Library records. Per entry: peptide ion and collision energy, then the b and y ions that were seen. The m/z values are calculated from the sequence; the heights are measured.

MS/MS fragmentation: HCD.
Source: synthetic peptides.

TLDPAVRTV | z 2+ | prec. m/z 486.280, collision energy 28
215.139 ... 25 b2
321.700 ... 28 y6++
330.166 ... 18 b3
375.235 ... 4 y3
379.214 ... 6 y7++
474.303 ... 5 y4
545.341 ... 9 y5
642.393 ... 100 y6
757.420 ... 51 y7

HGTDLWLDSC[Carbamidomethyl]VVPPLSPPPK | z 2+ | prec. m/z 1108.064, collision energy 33
147.113 ... 7 y1
195.088 ... 8 b2
244.166 ... 15 y2
341.218 ... 49 y3
411.162 ... 12 b4
438.271 ... 100 y4
524.246 ... 13 b5
525.303 ... 12 y5
710.326 ... 19 b6
735.440 ... 3 y7
823.410 ... 15 b7
832.493 ... 73 y8
931.561 ... 3 y9
938.437 ... 17 b8
1185.499 ... 4 b10
1277.692 ... 3 y12
1284.568 ... 17 b11
1383.636 ... 51 b12
1392.719 ... 3 y13
1505.803 ... 3 y14

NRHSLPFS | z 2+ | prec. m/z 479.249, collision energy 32
106.050 ... 2 y1
248.125 ... 7 b4++
253.118 ... 9 y2
271.151 ... 5 b2
304.667 ... 16 b5++
350.171 ... 27 y3
353.193 ... 16 b6++
408.210 ... 5 b3
422.227 ... 20 y7++
426.727 ... 2 b7++
495.242 ... 18 b4
608.326 ... 100 b5

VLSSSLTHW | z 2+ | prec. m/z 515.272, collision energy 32
205.097 ... 15 y1
213.160 ... 31 b2
300.192 ... 4 b3
342.156 ... 47 y2
443.204 ... 17 y3
556.288 ... 5 y4
643.320 ... 11 y5
730.352 ... 16 y6
817.384 ... 100 y7
930.468 ... 15 y8

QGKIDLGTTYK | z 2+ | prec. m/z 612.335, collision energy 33
147.113 ... 69 y1
186.087 ... 10 b2
310.176 ... 57 y2
314.182 ... 6 b3
411.224 ... 27 y3
427.266 ... 10 b4
512.271 ... 16 y4
519.795 ... 24 y9++
539.282 ... 8 b10++
542.293 ... 6 b5
548.306 ... 14 y10++
569.293 ... 47 y5
682.377 ... 69 y6
712.399 ... 4 b7
797.404 ... 100 y7
813.446 ... 2 b8
910.488 ... 69 y8
914.494 ... 4 b9
1038.583 ... 22 y9
1095.604 ... 14 y10

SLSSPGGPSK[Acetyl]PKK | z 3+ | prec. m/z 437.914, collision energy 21
201.123 ... 16 b2
288.155 ... 2 b3
372.261 ... 1 y3
420.751 ... 1 y8++
469.277 ... 50 y9++
512.793 ... 11 y10++
556.309 ... 100 y11++
612.851 ... 2 y12++
726.451 ... 1 y6
840.494 ... 1 y8
937.547 ... 2 y9

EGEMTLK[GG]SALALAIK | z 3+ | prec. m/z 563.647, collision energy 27
147.113 ... 14 y1
187.071 ... 4 b2
258.181 ... 1 y5++
260.197 ... 10 y2
314.723 ... 10 y6++
316.114 ... 10 b3
331.234 ... 14 y3
350.242 ... 2 y7++
393.758 ... 4 y8++
444.318 ... 25 y4
447.154 ... 2 b4
452.216 ... 2 b7++
495.732 ... 1 b8++
514.827 ... 57 y9++
515.355 ... 76 y5
548.202 ... 5 b5
571.369 ... 22 y10++
587.792 ... 1 b10++
621.893 ... 20 y11++
628.439 ... 100 y6
661.286 ... 9 b6
687.413 ... 8 y12++
699.476 ... 35 y7
751.934 ... 3 y13++
780.445 ... 4 y14++
786.508 ... 81 y8
903.424 ... 2 b7
1061.493 ... 2 b9

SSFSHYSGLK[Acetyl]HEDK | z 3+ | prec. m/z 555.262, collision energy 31
147.113 ... 12 y1
175.071 ... 28 b2
262.140 ... 20 y2
264.624 ... 12 y4++
322.140 ... 4 b3
349.677 ... 10 y5++
391.182 ... 11 y3
406.219 ... 5 y6++
409.172 ... 1 b4
434.730 ... 8 y7++
478.246 ... 10 y8++
483.719 ... 5 b9++
528.241 ... 44 y4
546.231 ... 6 b5
559.777 ... 22 y9++
628.307 ... 69 y10++
637.302 ... 8 b11++
671.823 ... 82 y11++
698.347 ... 34 y5
701.823 ... 7 b12++
709.294 ... 9 b6
745.357 ... 100 y12++
759.336 ... 15 b13++
788.873 ... 50 y13++
796.326 ... 9 b7
811.431 ... 7 y6
853.348 ... 13 b8
868.452 ... 18 y7
955.484 ... 43 y8
966.432 ... 11 b9
1118.548 ... 46 y9
1136.537 ... 7 b10
1255.607 ... 1 y10

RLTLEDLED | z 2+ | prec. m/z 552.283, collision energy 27
134.045 ... 15 y1
263.087 ... 11 y2
270.192 ... 1 b2
307.187 ... 2 b5++
364.701 ... 6 b6++
371.240 ... 3 b3
376.171 ... 2 y3
421.243 ... 4 b7++
484.324 ... 8 b4
485.764 ... 1 b8++
613.367 ... 16 b5
728.394 ... 100 b6
841.478 ... 89 b7
970.520 ... 25 b8